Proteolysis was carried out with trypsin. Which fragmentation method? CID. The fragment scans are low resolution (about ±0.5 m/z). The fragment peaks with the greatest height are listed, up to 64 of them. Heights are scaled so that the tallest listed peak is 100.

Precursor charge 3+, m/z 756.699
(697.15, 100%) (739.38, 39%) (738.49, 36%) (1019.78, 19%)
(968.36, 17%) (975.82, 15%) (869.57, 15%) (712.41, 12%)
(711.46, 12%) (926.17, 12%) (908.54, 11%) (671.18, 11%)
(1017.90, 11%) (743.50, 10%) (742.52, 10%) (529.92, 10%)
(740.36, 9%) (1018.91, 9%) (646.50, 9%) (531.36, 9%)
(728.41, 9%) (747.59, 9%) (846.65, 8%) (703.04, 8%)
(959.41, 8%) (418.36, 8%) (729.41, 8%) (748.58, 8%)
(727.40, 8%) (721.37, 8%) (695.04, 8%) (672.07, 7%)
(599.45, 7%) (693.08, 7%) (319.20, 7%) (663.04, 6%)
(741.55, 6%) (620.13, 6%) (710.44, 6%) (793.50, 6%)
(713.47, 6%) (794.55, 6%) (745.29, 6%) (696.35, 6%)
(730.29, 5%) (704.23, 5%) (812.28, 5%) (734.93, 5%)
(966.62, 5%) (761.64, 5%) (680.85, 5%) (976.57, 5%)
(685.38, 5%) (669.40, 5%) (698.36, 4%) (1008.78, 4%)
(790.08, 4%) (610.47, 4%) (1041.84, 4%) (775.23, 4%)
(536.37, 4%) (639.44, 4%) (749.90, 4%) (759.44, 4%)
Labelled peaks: y3 +SGR 319.20; y4 +V 418.36; y5 +L 531.36; y6 +D 646.50; y7 +F 793.50; y8 +D 908.54; y9(2+) +Y 536.37; y12(2+) +KYD 739.38; y13(2+) +T 790.08; y14(2+) +I 846.65; y16(2+) +NE 968.36; y17(2+) +V 1017.90; b10(2+) 599.45; b11(2+) +Y 680.85; b12(2+) +D 738.49; b14(2+) +FD 869.57; b15(2+) +L 926.17; b16(2+) +V 975.82
Assignment: SFVNEITKYDYDFDLVSGR, 0.99
PTMs: none | Theoretical neutral mass: 2267.0746 Da | Intensity explained: 35% | Measured neutral mass: 2267.075 Da